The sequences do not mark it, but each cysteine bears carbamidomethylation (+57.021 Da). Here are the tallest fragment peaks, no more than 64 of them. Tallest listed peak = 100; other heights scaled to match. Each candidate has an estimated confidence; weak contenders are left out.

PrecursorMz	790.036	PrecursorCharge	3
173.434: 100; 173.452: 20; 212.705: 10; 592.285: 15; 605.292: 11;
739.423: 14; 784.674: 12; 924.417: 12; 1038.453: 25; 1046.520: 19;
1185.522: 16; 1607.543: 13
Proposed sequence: LRVESPGFCHFNSYNQEQR
Chance of being right: 90%
PTMs: only the fixed ones
Formula: C102H150N32O32S
Calculated monoisotopic mass: 2367.0815 Da
Protein: Protein maelstrom homolog (Mael, Q8BVN9)
Residues the ladder does not order: L1-G7, F8-C9, S13-R19
Ions assigned: 592.285 = b10 2+, 739.423 = b7, 924.417 = y7, 1038.453 = y8, 1046.520 = b9, 1185.522 = y9

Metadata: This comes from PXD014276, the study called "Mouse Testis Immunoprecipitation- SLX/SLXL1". Sampled organism(s): Mus musculus. Conditions of this sample: material: testis lysate; treatment: SLX/SLXL1 antibody immunoprecipitation. The digestion used trypsin. Ion dissociation was performed by HCD.